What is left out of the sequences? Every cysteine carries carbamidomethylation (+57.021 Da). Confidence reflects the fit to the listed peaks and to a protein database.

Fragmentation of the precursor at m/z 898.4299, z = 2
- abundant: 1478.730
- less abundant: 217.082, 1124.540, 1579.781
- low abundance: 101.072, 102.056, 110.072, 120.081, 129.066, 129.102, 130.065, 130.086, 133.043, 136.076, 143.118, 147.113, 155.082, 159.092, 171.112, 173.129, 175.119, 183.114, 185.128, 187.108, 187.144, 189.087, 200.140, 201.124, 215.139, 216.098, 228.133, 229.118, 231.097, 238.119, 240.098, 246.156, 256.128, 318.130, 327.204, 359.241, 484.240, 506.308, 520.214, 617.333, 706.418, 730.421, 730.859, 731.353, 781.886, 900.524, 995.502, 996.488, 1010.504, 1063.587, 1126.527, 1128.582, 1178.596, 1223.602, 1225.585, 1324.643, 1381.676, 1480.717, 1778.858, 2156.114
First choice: SETPGTVECESLFLAR (99%)
Modifications: only the fixed ones
Chemical formula: C76H122N20O28S
Calculated monoisotopic mass: 1794.8458 Da
Precursor error: -0.3 ppm
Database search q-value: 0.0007
Source protein: PHD finger protein 3 (PHF3, A0A8V0X5R8)
Protein's organism: Gallus gallus
Explained peaks: 102.056 -> Imm-E | 120.081 -> Imm-F | 133.043 -> Imm-C(cam) | 155.082 -> internal PG | 173.129 -> internal TV-CO | 175.119 -> y(1)+ | 183.114 -> internal TV-H2O | 185.128 -> internal LA | 189.087 -> a(2)+ | 201.124 -> internal TV | 217.082 -> b(2)+ | 229.118 -> internal VE | 231.097 -> internal ET | 238.119 -> internal TPG-H2O | 246.156 -> y(2)+ | 256.128 -> internal TPG | 318.130 -> b(3)+ | 359.241 -> y(3)+ | 484.240 -> internal PGTVE | 506.308 -> y(4)+ | 706.418 -> y(6)+ | 730.859 -> y(13)-H2O++ | 731.353 -> y(13)-NH3++ | 781.886 -> y(14)-NH3++ | 995.502 -> y(8)+ | 1124.540 -> y(9)+ | 1223.602 -> y(10)+ | 1324.643 -> y(11)+ | 1381.676 -> y(12)+ | 1478.730 -> y(13)+ | 1579.781 -> y(14)+

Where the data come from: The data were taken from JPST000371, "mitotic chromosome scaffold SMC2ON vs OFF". Source species: Gallus gallus. Sample details: material: mitotic chromosome scaffold; silac mix: SMC2 on versus SMC2 off. Protease for the digest: trypsin. Which instrument? LTQ Orbitrap Velos.